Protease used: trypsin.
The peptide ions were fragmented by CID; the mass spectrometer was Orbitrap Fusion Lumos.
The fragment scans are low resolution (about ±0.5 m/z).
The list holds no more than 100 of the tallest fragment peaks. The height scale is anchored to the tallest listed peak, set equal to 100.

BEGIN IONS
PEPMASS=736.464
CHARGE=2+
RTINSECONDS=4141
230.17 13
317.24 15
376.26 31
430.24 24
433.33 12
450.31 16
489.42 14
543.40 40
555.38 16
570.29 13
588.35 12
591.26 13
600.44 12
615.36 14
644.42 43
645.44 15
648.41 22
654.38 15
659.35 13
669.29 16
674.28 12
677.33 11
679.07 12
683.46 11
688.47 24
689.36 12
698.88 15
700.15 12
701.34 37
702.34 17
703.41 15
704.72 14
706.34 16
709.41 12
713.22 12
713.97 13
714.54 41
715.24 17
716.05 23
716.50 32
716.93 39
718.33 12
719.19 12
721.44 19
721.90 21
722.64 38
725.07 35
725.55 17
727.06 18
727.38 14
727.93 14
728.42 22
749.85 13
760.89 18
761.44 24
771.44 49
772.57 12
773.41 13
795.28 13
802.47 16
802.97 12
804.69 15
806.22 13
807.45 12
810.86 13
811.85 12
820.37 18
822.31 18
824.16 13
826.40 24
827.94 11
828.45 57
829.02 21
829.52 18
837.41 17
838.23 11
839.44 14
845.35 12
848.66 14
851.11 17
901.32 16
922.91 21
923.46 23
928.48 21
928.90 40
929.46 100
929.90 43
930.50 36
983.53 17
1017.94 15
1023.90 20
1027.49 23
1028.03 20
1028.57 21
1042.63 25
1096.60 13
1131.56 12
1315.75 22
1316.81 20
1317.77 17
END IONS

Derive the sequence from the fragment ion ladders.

In neutral form, the 2+ precursor at m/z 736.464 has a mass of 1470.913 Da.

y series | from C-terminus | start H2O + H+ (19.018):
y1 376.26: +357.24 = K(+229.16)
y2 489.42: +113.16 = L/I
y4 674.28: +184.86 = maybe A + N, or G + Q; order not shown
y5 771.44: +97.16 = P
y6 828.45: +57.01 = G
y7 929.46: +101.01 = T
y8 1042.63: +113.17 = L/I
The whole peptide (MH+) lies 429.29 above the last y ion, matching maybe A + E, or L/I + S, or T + V, after taking off the terminal +229.16; order not shown

b series, N-terminal residue first, counted from a proton (1.007):
b1 317.24: +316.23 = S with the terminal +229.16
b2 430.24: +113.00 = L/I
b3 543.40: +113.16 = L/I
b4 644.42: +101.02 = T
b5 701.34: +56.92 = G
b ion 983.53: +282.19 = a gap that this step does not resolve
b ion 1096.60: +113.07 = L/I
Final b -> MH+ less water: 357.31 = K(+229.16)

That gives (+229.16)-SLLTGP(184.86 Da)LK(+229.16); these steps do not settle the rest. L is written for L/I.

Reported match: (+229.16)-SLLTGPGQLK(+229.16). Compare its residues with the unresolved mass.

GQ weighs 185.080, for the gap of 184.86.
The whole peptide comes to 1470.918 Da, against 1470.913 measured.

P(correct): 99%
Matched peaks:
m/z 317.24: b1
m/z 376.26: y1
m/z 430.24: b2
m/z 489.42: y2
m/z 543.40: b3
m/z 644.42: b4
m/z 645.44: b4 isotope
m/z 674.28: y4
m/z 701.34: b5
m/z 702.34: b5 isotope
m/z 727.38: precursor-H2O++
m/z 771.44: y5
m/z 772.57: y5 isotope
m/z 828.45: y6
m/z 929.46: y7
m/z 983.53: b8
m/z 1042.63: y8
m/z 1096.60: b9